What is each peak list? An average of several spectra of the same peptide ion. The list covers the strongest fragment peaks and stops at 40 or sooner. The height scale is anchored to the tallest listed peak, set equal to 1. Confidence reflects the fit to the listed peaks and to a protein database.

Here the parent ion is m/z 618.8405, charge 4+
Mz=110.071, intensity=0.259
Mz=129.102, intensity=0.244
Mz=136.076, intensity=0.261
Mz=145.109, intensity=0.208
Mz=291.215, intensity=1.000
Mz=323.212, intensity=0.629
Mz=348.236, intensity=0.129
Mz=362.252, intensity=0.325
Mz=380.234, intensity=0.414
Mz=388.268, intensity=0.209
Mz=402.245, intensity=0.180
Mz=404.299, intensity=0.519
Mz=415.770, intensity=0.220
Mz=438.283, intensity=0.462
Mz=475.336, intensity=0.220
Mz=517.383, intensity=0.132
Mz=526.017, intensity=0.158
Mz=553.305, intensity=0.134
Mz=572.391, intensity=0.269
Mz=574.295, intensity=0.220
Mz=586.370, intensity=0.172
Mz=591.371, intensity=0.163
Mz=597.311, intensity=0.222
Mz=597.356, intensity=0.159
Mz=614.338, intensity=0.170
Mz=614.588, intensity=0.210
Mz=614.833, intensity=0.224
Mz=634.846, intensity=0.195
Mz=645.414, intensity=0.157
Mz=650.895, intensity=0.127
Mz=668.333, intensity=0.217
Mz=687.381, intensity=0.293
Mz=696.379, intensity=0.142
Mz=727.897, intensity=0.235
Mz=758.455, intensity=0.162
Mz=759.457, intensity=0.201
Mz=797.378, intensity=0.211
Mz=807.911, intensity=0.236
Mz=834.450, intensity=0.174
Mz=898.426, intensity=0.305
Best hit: [+144.1021]-K[+144.1021]IDNVC[+57.0215]SVEQWK[+144.1021]DFK[+144.1021] 99%
Modifications: an iTRAQ 4-plex tag on the N-terminus, an iTRAQ 4-plex tag on K1, carbamidomethylation on C6, an iTRAQ 4-plex tag on K12 and an iTRAQ 4-plex tag on K15
Elemental formula: C100[13C]12H178N26[15N]4O30S
Matched intensity: 44%
Bonds covered: 8 of 14
Interpreted peaks: 291.22 (y1), 438.28 (y2), 553.31 (y3), 634.85 (y7²⁺), 727.90 (y9²⁺), 807.91 (y10²⁺), 645.41 (b3), 323.21 (b3²⁺), 759.46 (b4), 380.23 (b4²⁺), 614.34 (p-H2O⁴⁺), 614.59 (p-NH3⁴⁺), 145.11 (whole tag), 614.83 (p-NH3⁴⁺ iso1)

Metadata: Sample source (organism): Plasmodium falciparum. The technique used to fragment the peptides was HCD.